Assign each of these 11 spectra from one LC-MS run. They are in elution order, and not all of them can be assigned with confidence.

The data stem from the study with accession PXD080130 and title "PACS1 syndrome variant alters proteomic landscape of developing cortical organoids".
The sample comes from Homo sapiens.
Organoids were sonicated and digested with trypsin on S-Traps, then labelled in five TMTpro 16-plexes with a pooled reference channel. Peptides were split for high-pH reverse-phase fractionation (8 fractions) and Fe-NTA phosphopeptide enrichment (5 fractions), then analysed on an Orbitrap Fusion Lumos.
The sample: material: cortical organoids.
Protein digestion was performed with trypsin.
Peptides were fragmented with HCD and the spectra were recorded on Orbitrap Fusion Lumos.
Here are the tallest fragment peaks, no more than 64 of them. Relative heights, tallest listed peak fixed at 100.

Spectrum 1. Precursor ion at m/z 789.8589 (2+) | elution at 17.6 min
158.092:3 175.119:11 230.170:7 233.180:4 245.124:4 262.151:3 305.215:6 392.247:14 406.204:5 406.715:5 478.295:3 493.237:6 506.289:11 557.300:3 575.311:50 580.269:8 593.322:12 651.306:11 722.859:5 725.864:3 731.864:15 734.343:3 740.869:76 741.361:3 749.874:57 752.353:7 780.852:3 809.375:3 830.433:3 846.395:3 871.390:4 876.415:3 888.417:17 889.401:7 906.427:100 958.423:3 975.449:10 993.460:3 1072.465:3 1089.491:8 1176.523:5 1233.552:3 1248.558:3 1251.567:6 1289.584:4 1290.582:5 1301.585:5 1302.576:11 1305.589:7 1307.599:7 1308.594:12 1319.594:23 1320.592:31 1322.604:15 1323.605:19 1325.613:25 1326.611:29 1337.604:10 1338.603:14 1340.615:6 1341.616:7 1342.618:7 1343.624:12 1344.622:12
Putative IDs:
1. (tmtpro)-SNS(ph)PGTASSGSSR [0.99]
Molecular formula: C52[13C]7H101N18[15N]2O28P; Order taken from the database: G10-S11
Annotation: y1-NH3 158.092, y1 175.119, y2-NH3 245.124, y2 262.151, tag ion 305.215, b1 392.247, y4 406.204, a2 478.295, y5 493.237, b2 506.289, b3-H3PO4 575.311, y6 580.269, y7 651.306, y8-H2O 734.343, precursor-H3PO4²⁺ 740.869, y8 752.353, precursor-H2O²⁺ 780.852, y9 809.375, b6-H3PO4 830.433, y10-H2O 888.417, y10-NH3 889.401, y10 906.427, y11-H3PO4 975.449, y12-H3PO4 1089.491

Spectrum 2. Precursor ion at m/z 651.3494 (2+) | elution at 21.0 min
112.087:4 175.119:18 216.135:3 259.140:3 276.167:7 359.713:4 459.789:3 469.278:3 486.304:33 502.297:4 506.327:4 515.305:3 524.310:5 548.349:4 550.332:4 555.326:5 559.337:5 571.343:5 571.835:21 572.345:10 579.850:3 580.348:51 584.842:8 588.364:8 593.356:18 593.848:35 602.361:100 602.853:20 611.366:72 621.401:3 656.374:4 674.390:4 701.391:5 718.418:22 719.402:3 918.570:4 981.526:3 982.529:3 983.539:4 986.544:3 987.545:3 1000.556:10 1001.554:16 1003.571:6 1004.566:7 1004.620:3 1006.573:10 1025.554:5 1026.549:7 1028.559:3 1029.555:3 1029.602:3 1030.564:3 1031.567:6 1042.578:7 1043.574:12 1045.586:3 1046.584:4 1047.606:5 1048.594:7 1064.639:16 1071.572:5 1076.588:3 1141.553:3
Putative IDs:
1. (tmtpro)-SRTS(ph)PITR [0.98]
Molecular formula: C45[13C]7H94N15[15N]2O19P; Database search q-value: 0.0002; Order taken from the database: S1-R2, T3-S4, P5-I6
Annotation: Imm-R-NH3 112.087, y1 175.119, y2-NH3 259.140, y2 276.167, b4-H3PO4²⁺ 359.713, y4-NH3 469.278, y4 486.304, b7-H3PO4²⁺ 515.305, b2 548.349, y5-H3PO4 555.326, precursor-H3PO4²⁺ 602.361, a3 621.401, y6-H3PO4 656.374, b4-H3PO4 718.418, b7-H3PO4 1029.602

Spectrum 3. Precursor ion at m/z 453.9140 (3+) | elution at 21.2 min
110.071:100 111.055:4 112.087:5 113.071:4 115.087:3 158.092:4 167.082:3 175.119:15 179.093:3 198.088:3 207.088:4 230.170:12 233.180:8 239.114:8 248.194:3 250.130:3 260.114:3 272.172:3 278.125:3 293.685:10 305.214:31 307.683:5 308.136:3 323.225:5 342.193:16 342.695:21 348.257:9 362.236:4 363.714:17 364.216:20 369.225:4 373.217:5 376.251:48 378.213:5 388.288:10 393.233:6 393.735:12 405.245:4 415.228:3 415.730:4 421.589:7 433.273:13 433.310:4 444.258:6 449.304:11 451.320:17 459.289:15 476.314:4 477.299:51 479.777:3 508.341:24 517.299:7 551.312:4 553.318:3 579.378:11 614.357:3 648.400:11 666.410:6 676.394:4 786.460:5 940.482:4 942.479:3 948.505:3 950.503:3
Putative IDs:
1. (tmtpro)-ATHS(ph)AGK(tmtpro) [0.99]
Molecular formula: C43[13C]14H97N12[15N]4O19P; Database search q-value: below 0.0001; Order taken from the database: none
Annotation: Imm-H 110.071, int. TH 239.114, tag ion 305.214, b3²⁺ 307.683, b4-H3PO4²⁺ 342.193, a1 348.257, b1 376.251, y5-H3PO4²⁺ 393.233, y1-H2O 433.310, a2 449.304, y1 451.320, b2-H2O 459.289, b2 477.299, y2 508.341, y3 579.378, b3 614.357, y4-H3PO4 648.400

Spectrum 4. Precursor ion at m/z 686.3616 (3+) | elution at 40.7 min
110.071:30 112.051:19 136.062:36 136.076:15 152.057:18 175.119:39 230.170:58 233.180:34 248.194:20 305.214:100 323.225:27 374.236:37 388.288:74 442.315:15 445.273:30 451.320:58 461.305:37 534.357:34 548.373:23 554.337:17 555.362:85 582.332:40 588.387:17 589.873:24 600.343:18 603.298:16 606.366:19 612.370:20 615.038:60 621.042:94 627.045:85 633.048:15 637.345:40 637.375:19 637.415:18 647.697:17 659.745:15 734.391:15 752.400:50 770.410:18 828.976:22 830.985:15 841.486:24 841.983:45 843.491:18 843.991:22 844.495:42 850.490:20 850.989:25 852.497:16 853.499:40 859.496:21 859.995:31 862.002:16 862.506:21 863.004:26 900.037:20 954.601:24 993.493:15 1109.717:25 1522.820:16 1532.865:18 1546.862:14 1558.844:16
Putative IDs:
1. (tmtpro)-S(ph)AHTS(ph)PEK(tmtpro)K(tmtpro) [0.85]
2. (tmtpro)-SAHT(ph)S(ph)PEK(tmtpro)K(tmtpro) [0.10]
Molecular formula: C65[13C]21H146N16[15N]6O30P2; Order taken from the database: S1-S5, P6-E7
Annotation (first sequence): Imm-H 110.071, tag ion 305.214, y2²⁺ 442.315, b2-H3PO4 445.273, y1 451.320, y4²⁺ 555.362, b3-H3PO4 582.332, y5-H3PO4²⁺ 589.873, y4 1109.717

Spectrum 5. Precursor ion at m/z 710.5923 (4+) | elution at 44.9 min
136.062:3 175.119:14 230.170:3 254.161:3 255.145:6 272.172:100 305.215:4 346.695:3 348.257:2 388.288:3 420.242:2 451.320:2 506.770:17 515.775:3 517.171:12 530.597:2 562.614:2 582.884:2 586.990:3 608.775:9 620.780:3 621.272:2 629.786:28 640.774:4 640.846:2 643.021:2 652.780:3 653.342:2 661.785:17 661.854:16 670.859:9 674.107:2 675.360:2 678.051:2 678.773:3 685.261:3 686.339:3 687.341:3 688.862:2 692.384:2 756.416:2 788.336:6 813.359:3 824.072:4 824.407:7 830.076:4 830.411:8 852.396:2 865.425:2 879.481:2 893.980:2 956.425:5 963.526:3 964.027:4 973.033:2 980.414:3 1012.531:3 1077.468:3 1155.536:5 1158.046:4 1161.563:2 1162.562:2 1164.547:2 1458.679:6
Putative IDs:
1. (tmtpro)-AC(cam)RPPGS(ph)PGRAPPPTPAPSGC(cam)DPR [0.70]
2. (tmtpro)-AC(cam)RPPGSPGRAPPPT(ph)PAPSGC(cam)DPR [0.20]
Annotation (first sequence): y1 175.119, y2-H2O 254.161, y2-NH3 255.145, y2 272.172, tag ion 305.215, b3²⁺ 346.695, a1 348.257, b7-H3PO4²⁺ 506.770, int. PSGC(cam)D 517.171, b13³⁺ 562.614, b10-H3PO4²⁺ 661.854, b3-NH3 675.360, b3 692.384, y7 788.336, y17²⁺ 865.425, y9 956.425, b7-H3PO4 1012.531

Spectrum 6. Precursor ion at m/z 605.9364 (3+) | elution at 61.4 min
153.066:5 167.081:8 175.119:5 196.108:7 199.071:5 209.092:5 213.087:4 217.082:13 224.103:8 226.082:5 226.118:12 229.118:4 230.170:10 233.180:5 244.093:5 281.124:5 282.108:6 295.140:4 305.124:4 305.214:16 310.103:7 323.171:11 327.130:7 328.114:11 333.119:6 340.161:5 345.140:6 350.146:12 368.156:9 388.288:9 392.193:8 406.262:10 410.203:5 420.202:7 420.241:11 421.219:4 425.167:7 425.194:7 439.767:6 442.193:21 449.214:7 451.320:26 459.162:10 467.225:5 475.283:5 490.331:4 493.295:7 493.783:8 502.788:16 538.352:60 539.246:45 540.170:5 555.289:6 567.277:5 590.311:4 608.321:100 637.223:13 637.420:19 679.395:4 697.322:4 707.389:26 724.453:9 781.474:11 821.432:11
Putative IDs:
1. (tmtpro)-TSDVNETQPPQS(ph)E [0.99]
Molecular formula: C65[13C]7H116N17[15N]2O33P; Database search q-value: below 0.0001; Order taken from the database: E6-Q8, P10-E13
Annotation: y2-H3PO4 217.082, tag ion 305.214, int. QPP 323.171, y3-H3PO4 345.140, b1 406.262, y4-H3PO4 442.193, b2-H2O 475.283, b2 493.295, y5-H3PO4 539.246, y4 540.170, b3-H2O 590.311, b3 608.321, y5 637.223, a4 679.395, b4 707.389, b5 821.432

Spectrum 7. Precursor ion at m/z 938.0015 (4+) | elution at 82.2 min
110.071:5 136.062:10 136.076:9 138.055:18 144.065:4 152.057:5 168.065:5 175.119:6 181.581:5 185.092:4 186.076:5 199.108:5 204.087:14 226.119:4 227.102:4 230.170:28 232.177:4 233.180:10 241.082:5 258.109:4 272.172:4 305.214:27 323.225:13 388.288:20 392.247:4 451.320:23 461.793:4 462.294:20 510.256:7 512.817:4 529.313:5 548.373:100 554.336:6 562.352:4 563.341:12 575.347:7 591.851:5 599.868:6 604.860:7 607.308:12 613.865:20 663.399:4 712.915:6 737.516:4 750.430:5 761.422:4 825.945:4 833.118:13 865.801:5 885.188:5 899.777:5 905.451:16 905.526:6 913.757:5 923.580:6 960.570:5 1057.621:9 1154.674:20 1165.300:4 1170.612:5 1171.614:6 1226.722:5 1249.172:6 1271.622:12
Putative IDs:
1. (tmtpro)-K(tmtpro)ADTTTPTTSAITASRSES(ph)PPPLSDPK(tmtpro) [0.40]
2. (tmtpro)-K(tmtpro)ADTTTPTTS(ph)AITASRSESPPPLSDPK(tmtpro) [0.15]
3. (tmtpro)-K(tmtpro)ADTTTPTTSAITASRS(ph)ESPPPLSDPK(tmtpro) [0.15]
4. (tmtpro)-K(tmtpro)ADTTTPTTSAITAS(ph)RSESPPPLSDPK(tmtpro) [0.10]
5. other [0.20]
Annotation (first sequence): int. TP 199.108, tag ion 305.214, y1 451.320, b3²⁺ 462.294, int. PPLSD 510.256, b4²⁺ 512.817, y7²⁺ 529.313, y2 548.373, b5-H2O²⁺ 554.336, b5²⁺ 563.341, b6-H2O²⁺ 604.860, int. PPPLSD 607.308, b6²⁺ 613.865, y3 663.399, b8²⁺ 712.915, b1 737.516, y4 750.430, b3 923.580, y6 960.570, y7 1057.621, y8 1154.674, b6 1226.722, b19-H3PO4²⁺ 1249.172

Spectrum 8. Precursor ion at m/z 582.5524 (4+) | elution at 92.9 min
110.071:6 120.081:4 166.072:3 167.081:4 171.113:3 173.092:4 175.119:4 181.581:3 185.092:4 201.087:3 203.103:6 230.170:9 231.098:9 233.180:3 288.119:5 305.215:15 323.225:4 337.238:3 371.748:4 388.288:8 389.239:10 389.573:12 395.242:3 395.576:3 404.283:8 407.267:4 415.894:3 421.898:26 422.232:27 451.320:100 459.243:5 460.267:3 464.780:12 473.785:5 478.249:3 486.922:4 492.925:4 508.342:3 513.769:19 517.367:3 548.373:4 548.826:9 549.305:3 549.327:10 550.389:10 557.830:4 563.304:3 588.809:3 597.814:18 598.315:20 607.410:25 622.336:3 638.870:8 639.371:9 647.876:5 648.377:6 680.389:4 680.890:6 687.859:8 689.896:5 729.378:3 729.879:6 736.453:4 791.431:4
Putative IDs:
1. (tmtpro)-VIRS(ph)ADVS(ph)PTTEGVK(tmtpro) [0.90]
Molecular formula: C82[13C]14H167N21[15N]4O36P2; Order taken from the database: S4-D6, S8-T11
Annotation: int. TEG 288.119, tag ion 305.215, b3²⁺ 337.238, b4-H3PO4²⁺ 371.748, b1 404.283, b5-H3PO4²⁺ 407.267, y1 451.320, b6-H3PO4²⁺ 464.780, b6²⁺ 513.769, b2 517.367, y2 550.389, b7²⁺ 563.304, b8-H3PO4²⁺ 597.814, b8-H3PO4²⁺ iso1 598.315, y3 607.410, y4 736.453

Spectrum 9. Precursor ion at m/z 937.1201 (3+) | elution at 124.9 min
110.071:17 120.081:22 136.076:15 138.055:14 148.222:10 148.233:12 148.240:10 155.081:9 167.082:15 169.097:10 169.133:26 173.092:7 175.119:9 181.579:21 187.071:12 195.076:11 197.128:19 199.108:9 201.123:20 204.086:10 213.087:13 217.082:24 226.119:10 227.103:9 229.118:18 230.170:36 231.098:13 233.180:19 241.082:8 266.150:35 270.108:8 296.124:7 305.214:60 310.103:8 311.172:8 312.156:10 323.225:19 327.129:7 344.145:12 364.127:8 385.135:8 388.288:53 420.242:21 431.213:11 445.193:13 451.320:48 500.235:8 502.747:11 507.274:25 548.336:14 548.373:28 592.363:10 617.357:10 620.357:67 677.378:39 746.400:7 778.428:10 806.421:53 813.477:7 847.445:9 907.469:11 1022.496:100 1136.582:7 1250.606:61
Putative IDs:
1. (tmtpro)-DSLGETDIDIATEDK(tmtpro)S(ph)PVDT [0.90]
2. (tmtpro)-DSLGETDIDIAT(ph)EDK(tmtpro)SPVDT [0.10]
Molecular formula: C103[13C]14H192N23[15N]4O49P; Order taken from the database: I8-D9, I10-S16, P17-T20
Annotation (first sequence): y2-H2O 217.082, tag ion 305.214, int. PVD 312.156, int. DID 344.145, int. S(ph)PV 364.127, b1 420.242, y4 431.213, int. TDID 445.193, y5-H3PO4 500.235, b2 507.274, a3 592.363, b3 620.357, b4 677.378, a5 778.428, b5 806.421, b6 907.469, b7 1022.496, b9 1250.606

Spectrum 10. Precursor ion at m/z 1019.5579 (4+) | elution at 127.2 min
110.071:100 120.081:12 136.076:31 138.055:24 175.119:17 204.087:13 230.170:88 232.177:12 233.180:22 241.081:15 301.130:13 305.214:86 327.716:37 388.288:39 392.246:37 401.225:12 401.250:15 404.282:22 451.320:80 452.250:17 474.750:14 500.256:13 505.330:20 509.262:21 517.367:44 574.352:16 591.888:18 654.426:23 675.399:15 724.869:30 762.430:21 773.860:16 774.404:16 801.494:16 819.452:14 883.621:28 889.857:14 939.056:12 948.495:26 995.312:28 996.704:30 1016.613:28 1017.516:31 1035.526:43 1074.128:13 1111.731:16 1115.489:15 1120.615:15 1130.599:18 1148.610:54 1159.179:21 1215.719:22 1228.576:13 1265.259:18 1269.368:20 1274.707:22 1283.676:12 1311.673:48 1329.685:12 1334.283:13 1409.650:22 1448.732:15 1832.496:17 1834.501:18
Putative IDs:
1. (tmtpro)-SLS(ph)TSGESLYHVLGLDK(tmtpro)NATSDDIK(tmtpro)K(tmtpro) [0.75]
2. (tmtpro)-SLST(ph)SGESLYHVLGLDK(tmtpro)NATSDDIK(tmtpro)K(tmtpro) [0.10]
3. (tmtpro)-SLSTS(ph)GESLYHVLGLDK(tmtpro)NATSDDIK(tmtpro)K(tmtpro) [0.10]
Annotation (first sequence): Imm-H 110.071, Imm-Y 136.076, int. YH 301.130, tag ion 305.214, b1 392.246, y1 451.320, b2 505.330, b3-H3PO4 574.352, b4-H3PO4 675.399, b11-H3PO4²⁺ 724.869, b5-H3PO4 762.430, b11²⁺ 773.860, b12-H3PO4²⁺ 774.404, b6-H3PO4 819.452, y2 883.621, b7-H3PO4 948.495, y3 996.704, y10²⁺ 1016.613, b8-H3PO4 1035.526, y11²⁺ 1074.128, y4 1111.731, b8-H2O 1115.489, b9-H3PO4 1148.610, y13²⁺ 1159.179, y14²⁺ 1215.719, b9-H2O 1228.576, y15²⁺ 1265.259, b10-H3PO4 1311.673, b10 1409.650, b11-H3PO4 1448.732

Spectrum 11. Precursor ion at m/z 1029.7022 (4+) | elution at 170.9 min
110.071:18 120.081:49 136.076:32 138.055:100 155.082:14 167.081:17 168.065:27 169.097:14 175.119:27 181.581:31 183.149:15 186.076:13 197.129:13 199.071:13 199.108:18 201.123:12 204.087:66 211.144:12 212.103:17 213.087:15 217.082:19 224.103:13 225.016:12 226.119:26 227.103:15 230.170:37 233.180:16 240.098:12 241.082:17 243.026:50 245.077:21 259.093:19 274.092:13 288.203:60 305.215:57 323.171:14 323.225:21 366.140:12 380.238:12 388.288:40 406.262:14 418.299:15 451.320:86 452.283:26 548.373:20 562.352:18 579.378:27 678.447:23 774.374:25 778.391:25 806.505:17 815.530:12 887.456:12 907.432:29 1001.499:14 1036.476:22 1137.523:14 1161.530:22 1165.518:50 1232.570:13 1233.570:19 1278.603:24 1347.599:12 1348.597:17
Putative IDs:
1. (tmtpro)-TQEDEEEISTS(ph)PGVSEFVSDAFDAC(cam)NLNQEDLR [0.50]
2. (tmtpro)-TQEDEEEIS(ph)TSPGVSEFVSDAFDAC(cam)NLNQEDLR [0.10]
3. (tmtpro)-TQEDEEEISTSPGVSEFVS(ph)DAFDAC(cam)NLNQEDLR [0.10]
4. (tmtpro)-TQEDEEEISTSPGVS(ph)EFVSDAFDAC(cam)NLNQEDLR [0.10]
5. other [0.20]
Annotation (first sequence): Imm-F 120.081, y1 175.119, y2 288.203, tag ion 305.215, b1 406.262, y6 774.374, b4 778.391, y7 887.456, b5 907.432, y8 1001.499, b6 1036.476, a7 1137.523, y9 1161.530, b7 1165.518, y10 1232.570, y10 iso1 1233.570, b8 1278.603, y11 1347.599, b9-NH3 1348.597